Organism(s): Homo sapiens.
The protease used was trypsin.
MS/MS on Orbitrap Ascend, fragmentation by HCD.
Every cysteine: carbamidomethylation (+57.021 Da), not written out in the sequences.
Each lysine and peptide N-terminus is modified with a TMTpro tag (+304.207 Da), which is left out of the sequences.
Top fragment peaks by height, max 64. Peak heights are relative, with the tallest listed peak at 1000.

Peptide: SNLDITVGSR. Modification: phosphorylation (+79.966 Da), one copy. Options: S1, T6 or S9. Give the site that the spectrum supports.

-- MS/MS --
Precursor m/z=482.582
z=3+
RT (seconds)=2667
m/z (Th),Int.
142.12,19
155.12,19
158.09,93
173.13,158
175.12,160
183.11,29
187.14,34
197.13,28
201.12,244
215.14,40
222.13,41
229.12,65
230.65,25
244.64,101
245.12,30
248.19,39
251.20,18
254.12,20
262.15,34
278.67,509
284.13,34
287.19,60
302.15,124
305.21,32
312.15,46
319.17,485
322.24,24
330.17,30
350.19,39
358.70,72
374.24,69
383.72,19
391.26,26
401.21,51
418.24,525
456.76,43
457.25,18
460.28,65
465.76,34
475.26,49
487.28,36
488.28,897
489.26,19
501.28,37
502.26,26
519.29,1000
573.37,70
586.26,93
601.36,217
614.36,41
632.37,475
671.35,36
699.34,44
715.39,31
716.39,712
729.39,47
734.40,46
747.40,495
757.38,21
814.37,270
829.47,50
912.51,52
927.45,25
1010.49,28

y5 at 519.29, y6 at 632.37 and y7 at 747.40 can be explained by S1 but not by T6. y4 at 418.24, y5 at 519.29 and y7 at 747.40 will fit S1 but will not fit S9. The modification is located at S1, i.e. S[Phospho]NLDITVGSR.

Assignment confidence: very strong, 99%
Identified fragments: 158.09: y1-NH3, 173.13: internal TV-CO, 175.12: y1, 183.11: internal TV-H2O, 187.14: internal IT-CO, 197.13: internal IT-H2O, 201.12: internal TV, 215.14: internal IT, 229.12: internal LD, 245.12: y2-NH3, 262.15: y2, 302.15: y3-NH3, 305.21: tag ion, 312.15: internal DIT-H2O, 319.17: y3, 330.17: internal DIT, 401.21: y4-NH3, 418.24: y4, 488.28: b2-H3PO4, 501.28: y5-H2O, 502.26: y5-NH3, 519.29: y5, 586.26: b2, 601.36: b3-H3PO4, 614.36: y6-H2O, 632.37: y6, 671.35: a3, 699.34: b3, 716.39: b4-H3PO4, 729.39: y7-H2O, 747.40: y7, 814.37: b4, 829.47: b5-H3PO4, 927.45: b5, 1010.49: b6-H2O